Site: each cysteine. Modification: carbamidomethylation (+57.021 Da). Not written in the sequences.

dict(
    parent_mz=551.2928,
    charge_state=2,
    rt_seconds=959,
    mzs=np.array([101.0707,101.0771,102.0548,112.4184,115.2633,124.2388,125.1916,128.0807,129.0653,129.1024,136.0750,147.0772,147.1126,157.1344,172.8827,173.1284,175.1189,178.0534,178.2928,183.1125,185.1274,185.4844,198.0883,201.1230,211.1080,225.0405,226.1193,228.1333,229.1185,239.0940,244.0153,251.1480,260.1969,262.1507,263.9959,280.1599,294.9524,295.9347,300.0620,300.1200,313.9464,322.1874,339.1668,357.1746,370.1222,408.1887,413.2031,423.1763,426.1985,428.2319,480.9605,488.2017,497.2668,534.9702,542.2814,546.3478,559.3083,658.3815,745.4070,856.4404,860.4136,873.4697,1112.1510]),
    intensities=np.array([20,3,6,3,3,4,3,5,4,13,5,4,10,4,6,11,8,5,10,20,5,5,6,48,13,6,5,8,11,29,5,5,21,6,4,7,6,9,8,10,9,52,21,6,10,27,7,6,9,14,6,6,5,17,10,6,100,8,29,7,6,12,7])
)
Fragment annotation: imm Q 101.07, a1 102.05, y1-18 129.10, y1 147.11, a2 201.12, b2-18 211.11, int. VQ 228.13, b2 229.12, y2 260.20, y5^2 280.16, int. PSD 300.12, b3-18 339.17, b3 357.17, int. PSDL 413.20, b4-18 426.20, y8-18^2 428.23, precursor-18^2 542.28, y5 559.31, y6 658.38, y7 745.41, y8-17 856.44, y8 873.47
Possible sequences:
1. EVQSVPSDLK | 99%
Mass error: -0.3 ppm; Bond coverage: 6 of 9; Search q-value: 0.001

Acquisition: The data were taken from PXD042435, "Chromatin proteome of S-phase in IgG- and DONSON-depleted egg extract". Species sampled: Xenopus laevis. Sample conditions: material: egg extract replicating chromatin; fraction: band 01. For digestion, trypsin was used. The instrument in this experiment was Orbitrap Fusion Lumos.